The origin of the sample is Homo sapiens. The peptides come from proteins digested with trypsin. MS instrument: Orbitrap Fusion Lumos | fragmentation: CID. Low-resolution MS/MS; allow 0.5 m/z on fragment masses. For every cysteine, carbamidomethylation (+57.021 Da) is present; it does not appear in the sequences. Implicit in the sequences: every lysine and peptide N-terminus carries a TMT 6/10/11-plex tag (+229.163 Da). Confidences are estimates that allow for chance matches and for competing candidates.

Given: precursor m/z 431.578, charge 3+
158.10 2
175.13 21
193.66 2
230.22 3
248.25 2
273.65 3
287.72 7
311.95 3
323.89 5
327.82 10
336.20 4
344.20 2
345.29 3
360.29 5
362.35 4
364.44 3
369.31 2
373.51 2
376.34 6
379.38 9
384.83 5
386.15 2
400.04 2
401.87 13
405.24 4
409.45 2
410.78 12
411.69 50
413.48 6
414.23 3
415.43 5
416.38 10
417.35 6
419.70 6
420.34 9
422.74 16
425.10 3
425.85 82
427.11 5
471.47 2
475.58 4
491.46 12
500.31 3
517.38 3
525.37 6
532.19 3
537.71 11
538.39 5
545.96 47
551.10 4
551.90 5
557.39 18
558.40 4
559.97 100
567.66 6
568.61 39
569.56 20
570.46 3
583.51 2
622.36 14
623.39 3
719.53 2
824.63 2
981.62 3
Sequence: RMGPPVGGHR (confident)
Modifications: only the fixed ones
Share of listed intensity explained: 43%
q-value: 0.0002
Residues the ladder does not order: V6-G7
Fragment assignments: 175.13 is y1; 369.31 is y3; 525.37 is y5; 622.36 is y6; 719.53 is y7; 360.29 is y7++; 386.15 is b1; 517.38 is b2; 384.83 is b5++; 981.62 is b8; 491.46 is b8++; 559.97 is b9++; 158.10 is y1-NH3; 500.31 is b2-NH3; 557.39 is b3-NH3; 425.85 is parent-H2O+++; 558.40 is b3-NH3 iso1; 623.39 is y6 iso1